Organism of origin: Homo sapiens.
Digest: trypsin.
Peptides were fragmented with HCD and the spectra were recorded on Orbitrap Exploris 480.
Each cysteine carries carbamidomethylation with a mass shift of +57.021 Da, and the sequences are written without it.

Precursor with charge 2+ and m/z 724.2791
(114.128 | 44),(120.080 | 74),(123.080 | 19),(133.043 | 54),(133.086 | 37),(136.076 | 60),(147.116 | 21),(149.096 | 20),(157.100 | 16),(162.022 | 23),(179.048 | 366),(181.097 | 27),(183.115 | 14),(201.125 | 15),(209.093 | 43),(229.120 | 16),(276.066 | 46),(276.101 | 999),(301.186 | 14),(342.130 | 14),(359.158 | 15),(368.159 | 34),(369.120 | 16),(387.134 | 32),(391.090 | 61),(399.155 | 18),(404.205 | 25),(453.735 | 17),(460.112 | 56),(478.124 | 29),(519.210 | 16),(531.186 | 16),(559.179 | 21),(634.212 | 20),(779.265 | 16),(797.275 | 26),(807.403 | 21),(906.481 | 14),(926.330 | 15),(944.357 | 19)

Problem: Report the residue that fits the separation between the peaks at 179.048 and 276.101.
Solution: It works out to 97.053, which fits proline (P) (residue mass 97.053).

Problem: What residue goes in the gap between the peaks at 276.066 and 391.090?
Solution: Taking the difference yields 115.024, in agreement with aspartate (D), residue mass 115.027.

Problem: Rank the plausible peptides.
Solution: CDDSVGYFVEPC
Confidence: 0.99

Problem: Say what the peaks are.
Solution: {"179.048": "y1 +C", "276.101": "y2 +P", "276.066": "b2 +CD", "391.090": "b3 +D", "478.124": "b4 +S", "634.212": "b6 +VG", "797.275": "b7 +Y", "944.357": "b8 +F", "387.134": "y3-18", "460.112": "b4-18", "559.179": "b5-18", "779.265": "b7-18", "926.330": "b8-18", "133.043": "a1", "201.125": "int. VE-28", "229.120": "int. VE", "359.158": "int. DSVG", "368.159": "int. GYF", "120.080": "Imm-F", "136.076": "Imm-Y"}

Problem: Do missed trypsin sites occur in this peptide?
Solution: It has none.

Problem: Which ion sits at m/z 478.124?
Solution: The ion observed at m/z 478.124 is b4. It represents the first 4 residues (CDDS), charge 1+.